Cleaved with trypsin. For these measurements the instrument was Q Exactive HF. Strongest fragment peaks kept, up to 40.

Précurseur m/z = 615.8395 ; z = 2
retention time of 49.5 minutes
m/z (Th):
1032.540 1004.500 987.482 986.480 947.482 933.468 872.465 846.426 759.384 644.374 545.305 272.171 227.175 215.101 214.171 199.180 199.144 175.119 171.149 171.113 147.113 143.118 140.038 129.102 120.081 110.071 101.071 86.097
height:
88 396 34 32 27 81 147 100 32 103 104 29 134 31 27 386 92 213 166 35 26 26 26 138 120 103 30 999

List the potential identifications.
ILGTSDVALADR
Probability correct: 0.99

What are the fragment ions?
86.097 immonium L/I | 143.118 internal LG-CO | 171.113 internal LG | 175.119 y1 | 199.180 a2 | 215.101 internal DV | 227.175 b2 | 545.305 y5 | 644.374 y6 | 846.426 y8 | 947.482 y9 | 986.480 y10-H2O | 987.482 y10-NH3 | 1004.500 y10

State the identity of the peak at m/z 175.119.
That peak, m/z 175.119, is y1: the last residue (R), charge 1+.